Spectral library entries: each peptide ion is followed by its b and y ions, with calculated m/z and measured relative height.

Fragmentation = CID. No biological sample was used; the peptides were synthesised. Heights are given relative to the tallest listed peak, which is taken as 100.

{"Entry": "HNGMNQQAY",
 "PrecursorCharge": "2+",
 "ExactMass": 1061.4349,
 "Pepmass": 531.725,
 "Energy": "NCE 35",
 "mz_values": [182.081, 252.109, 253.118, 309.131, 341.640, 381.177, 405.669, 440.171, 441.188, 509.235, 554.214, 623.278, 682.273, 754.319, 810.331, 811.340, 881.368],
 "intensity_values": [21, 1, 16, 1, 1, 5, 10, 8, 100, 6, 4, 3, 10, 1, 28, 11, 46],
 "assignment": ["y1", "b2", "y2", "b3", "b6++", "y3", "b7++", "b4", "b8++", "y4", "b5", "y5", "b6", "y6", "b7", "y7", "b8"]}

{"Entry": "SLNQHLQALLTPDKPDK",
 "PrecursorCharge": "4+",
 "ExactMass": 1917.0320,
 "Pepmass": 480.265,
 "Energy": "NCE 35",
 "mz_values": [147.113, 201.123, 201.443, 244.147, 262.140, 290.646, 315.166, 347.188, 350.187, 359.193, 366.545, 400.711, 409.231, 411.217, 443.225, 446.735, 446.926, 457.253, 487.287, 492.612, 503.277, 513.795, 520.623, 535.298, 549.314, 552.974, 559.819, 573.313, 580.284, 591.316, 602.314, 610.343, 611.007, 613.343, 669.885, 693.368, 699.367, 716.383, 738.414, 800.415, 802.444, 821.426, 859.465, 892.464, 913.499, 1005.548, 1026.583, 1118.632, 1219.679],
 "intensity_values": [1, 4, 4, 1, 1, 1, 1, 1, 2, 1, 1, 1, 1, 1, 1, 1, 1, 1, 1, 2, 1, 1, 1, 2, 3, 1, 1, 100, 1, 1, 1, 1, 2, 2, 1, 1, 2, 1, 2, 1, 1, 1, 1, 1, 1, 1, 1, 1, 1],
 "assignment": ["y1", "b2", "y5+++", "y4++", "y2", "b5++", "b3", "b6++", "y6++", "y3", "y10+++", "y7++", "y11+++", "b7++", "b4", "b8++", "y12+++", "y8++", "y4", "y13+++", "b9++", "y9++", "b14+++", "y14+++", "y10++", "b15+++", "b10++", "y15+++", "b5", "b16+++", "y5", "b11++", "y16+++", "y11++", "y12++", "b6", "y6", "b13++", "y13++", "y7", "y14++", "b7", "y15++", "b8", "y8", "b9", "y9", "b10", "b11"]}

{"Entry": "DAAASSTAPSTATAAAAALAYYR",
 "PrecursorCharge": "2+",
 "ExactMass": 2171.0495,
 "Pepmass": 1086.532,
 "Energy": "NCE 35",
 "mz_values": [329.146, 338.182, 416.178, 501.246, 503.210, 571.304, 572.283, 604.257, 657.346, 675.294, 685.367, 749.388, 756.404, 772.347, 784.907, 827.441, 835.431, 859.379, 878.947, 898.478, 922.463, 957.981, 960.427, 969.515, 993.500, 1029.019, 1031.464, 1040.552, 1132.512, 1141.600, 1203.549, 1212.637, 1274.586, 1313.685, 1345.623, 1400.717, 1416.660, 1487.697, 1497.770, 1568.807, 1600.781, 1669.854, 1671.818, 1756.886, 1834.882, 1843.918, 1914.956, 1985.993, 1997.945],
 "intensity_values": [1, 1, 1, 7, 1, 1, 12, 2, 11, 13, 10, 2, 11, 1, 1, 12, 1, 1, 1, 10, 3, 3, 2, 12, 24, 12, 2, 6, 1, 11, 2, 8, 3, 4, 2, 2, 3, 3, 100, 13, 4, 4, 3, 2, 1, 1, 1, 1, 1],
 "assignment": ["b4", "y2", "b5", "y3", "b6", "y11++", "y4", "b7", "y13++", "b8", "y5", "y15++", "y6", "b9", "y16++", "y7", "y17++", "b10", "y18++", "y8", "y19++", "y20++", "b11", "y9", "y21++", "y22++", "b12", "y10", "b13", "y11", "b14", "y12", "b15", "y13", "b16", "y14", "b17", "b18", "y15", "y16", "b19", "y17", "b20", "y18", "b21", "y19", "y20", "y21", "b22"]}

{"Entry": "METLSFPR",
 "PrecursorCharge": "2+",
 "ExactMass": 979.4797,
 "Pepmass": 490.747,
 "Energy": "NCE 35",
 "mz_values": [175.119, 261.090, 272.172, 310.182, 360.706, 362.138, 419.240, 425.227, 475.222, 506.272, 562.254, 619.356, 709.323, 720.404, 806.375, 849.446],
 "intensity_values": [4, 45, 17, 2, 6, 19, 29, 3, 20, 57, 10, 25, 5, 100, 4, 9],
 "assignment": ["y1", "b2", "y2", "y5++", "y6++", "b3", "y3", "y7++", "b4", "y4", "b5", "y5", "b6", "y6", "b7", "y7"]}

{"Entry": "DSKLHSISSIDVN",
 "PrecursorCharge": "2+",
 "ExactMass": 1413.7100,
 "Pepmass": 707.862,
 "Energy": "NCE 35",
 "mz_values": [232.129, 331.161, 347.156, 434.730, 444.245, 460.240, 478.246, 486.243, 534.788, 547.272, 581.304, 592.301, 606.833, 634.304, 641.836, 650.349, 668.336, 747.388, 781.420, 834.420, 868.452, 955.484, 971.479, 1068.568, 1084.563, 1183.595, 1282.664, 1299.690],
 "intensity_values": [1, 1, 3, 1, 5, 1, 1, 2, 14, 6, 23, 82, 4, 20, 100, 33, 12, 3, 43, 10, 10, 5, 8, 25, 5, 14, 2, 1],
 "assignment": ["y2", "b3", "y3", "b8++", "b4", "y4", "b9++", "y9++", "b10++", "y5", "b5", "b11++", "y11++", "y6", "b12++", "y12++", "b6", "y7", "b7", "y8", "b8", "b9", "y9", "b10", "y10", "b11", "b12", "y12"]}

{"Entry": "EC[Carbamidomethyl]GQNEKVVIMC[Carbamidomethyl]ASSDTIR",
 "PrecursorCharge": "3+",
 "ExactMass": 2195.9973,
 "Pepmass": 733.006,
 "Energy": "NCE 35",
 "mz_values": [252.642, 288.203, 290.081, 296.158, 347.102, 375.193, 389.251, 455.208, 473.208, 475.161, 504.278, 520.729, 522.743, 577.271, 579.285, 589.203, 591.310, 626.805, 644.805, 676.339, 678.342, 718.246, 724.820, 740.387, 749.379, 760.339, 803.855, 804.908, 846.341, 847.371, 861.929, 904.884, 909.409, 945.409, 1011.950, 1034.485, 1040.450, 1044.478, 1153.534, 1157.562, 1252.602, 1288.602],
 "intensity_values": [1, 5, 1, 1, 1, 3, 7, 7, 5, 2, 20, 16, 7, 12, 14, 7, 28, 10, 9, 10, 50, 11, 100, 1, 25, 12, 8, 19, 5, 5, 4, 4, 29, 5, 5, 2, 20, 9, 7, 9, 1, 2],
 "assignment": ["y4++", "y2", "b2", "y5++", "b3", "y7++", "y3", "y8++", "b8++", "b4", "y4", "y9++", "b9++", "y10++", "b10++", "b5", "y5", "y11++", "b11++", "y12++", "y6", "b6", "b12++", "y13++", "y7", "b13++", "b14++", "y14++", "b7", "b15++", "y15++", "b16++", "y8", "b8", "b18++", "y18++", "y9", "b9", "y10", "b10", "y11", "b11"]}

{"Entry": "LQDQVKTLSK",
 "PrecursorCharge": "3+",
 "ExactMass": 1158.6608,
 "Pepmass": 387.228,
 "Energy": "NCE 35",
 "mz_values": [147.113, 174.118, 224.642, 234.145, 242.150, 288.689, 338.224, 347.229, 356.703, 357.177, 402.253, 407.227, 448.277, 459.766, 485.235, 507.285, 523.796, 576.372, 584.304, 675.440, 712.399, 803.499, 813.446, 918.525, 926.531],
 "intensity_values": [4, 1, 1, 2, 13, 2, 1, 2, 2, 5, 5, 1, 4, 100, 3, 2, 56, 1, 2, 1, 1, 2, 1, 1, 1],
 "assignment": ["y1", "y3++", "y4++", "y2", "b2", "y5++", "y6++", "y3", "b6++", "b3", "y7++", "b7++", "y4", "y8++", "b4", "b9++", "y9++", "y5", "b5", "y6", "b6", "y7", "b7", "y8", "b8"]}

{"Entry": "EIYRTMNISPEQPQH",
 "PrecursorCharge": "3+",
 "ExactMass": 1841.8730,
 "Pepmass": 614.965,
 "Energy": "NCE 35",
 "mz_values": [243.134, 255.127, 281.653, 284.135, 368.175, 381.188, 406.197, 411.691, 454.718, 468.233, 509.247, 511.260, 525.254, 554.776, 562.298, 603.303, 638.289, 641.298, 663.346, 667.824, 719.349, 731.853, 735.342, 780.380, 794.387, 800.880, 822.374, 844.409, 908.429, 935.458, 1021.514, 1049.501, 1108.546, 1180.542],
 "intensity_values": [2, 1, 1, 2, 44, 8, 1, 20, 2, 4, 5, 17, 4, 30, 3, 15, 3, 1, 1, 1, 1, 4, 100, 1, 1, 14, 33, 1, 4, 2, 6, 2, 8, 1],
 "assignment": ["b2", "y4++", "b4++", "y2", "y6++", "y3", "b3", "y7++", "b7++", "y8++", "y4", "b8++", "y9++", "b9++", "b4", "b10++", "y5", "y11++", "b5", "b11++", "y12++", "b12++", "y6", "b13++", "b6", "y13++", "y7", "b14++", "b7", "y8", "b8", "y9", "b9", "y10"]}

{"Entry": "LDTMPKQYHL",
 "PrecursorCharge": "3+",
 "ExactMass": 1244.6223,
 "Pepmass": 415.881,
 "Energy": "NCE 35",
 "mz_values": [132.102, 229.118, 269.161, 280.645, 330.166, 344.692, 393.219, 407.710, 432.224, 458.739, 461.206, 489.242, 509.263, 557.771, 558.259, 560.283, 566.776, 686.354, 688.378, 785.430, 916.471],
 "intensity_values": [1, 14, 9, 1, 2, 2, 15, 8, 1, 5, 1, 1, 67, 17, 16, 2, 100, 1, 1, 4, 1],
 "assignment": ["y1", "b2", "y2", "y4++", "b3", "y5++", "y6++", "b7++", "y3", "y7++", "b4", "b8++", "y8++", "b9++", "b5", "y4", "y9++", "b6", "y5", "y6", "y7"]}

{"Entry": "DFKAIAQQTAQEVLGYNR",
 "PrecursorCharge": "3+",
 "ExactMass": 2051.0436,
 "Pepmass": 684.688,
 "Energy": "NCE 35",
 "mz_values": [196.102, 255.127, 263.103, 288.163, 289.162, 311.669, 361.203, 387.711, 391.198, 425.725, 452.225, 462.235, 489.754, 502.264, 509.247, 525.272, 537.783, 575.319, 601.812, 622.331, 639.826, 646.356, 666.333, 703.855, 715.867, 721.399, 739.373, 772.409, 774.414, 795.915, 800.920, 831.434, 850.442, 895.481, 902.473, 939.473, 978.500, 1003.521, 1049.537, 1074.558, 1150.585, 1202.616, 1278.644, 1331.659, 1430.727],
 "intensity_values": [1, 1, 1, 1, 8, 1, 1, 1, 1, 1, 18, 1, 5, 4, 89, 3, 6, 12, 9, 48, 5, 10, 34, 4, 57, 16, 11, 100, 11, 2, 28, 4, 12, 1, 3, 4, 11, 2, 2, 3, 1, 1, 1, 1, 1],
 "assignment": ["b3++", "y4++", "b2", "b5++", "y2", "y5++", "y6++", "b7++", "b3", "y7++", "y3", "b4", "y8++", "b9++", "y4", "y9++", "b10++", "b5", "b11++", "y5", "y11++", "b6", "b12++", "y12++", "b13++", "y6", "y13++", "b14++", "b7", "y14++", "b15++", "y15++", "y7", "y16++", "b8", "b17++", "y8", "b9", "y9", "b10", "y10", "b11", "y11", "b12", "b13"]}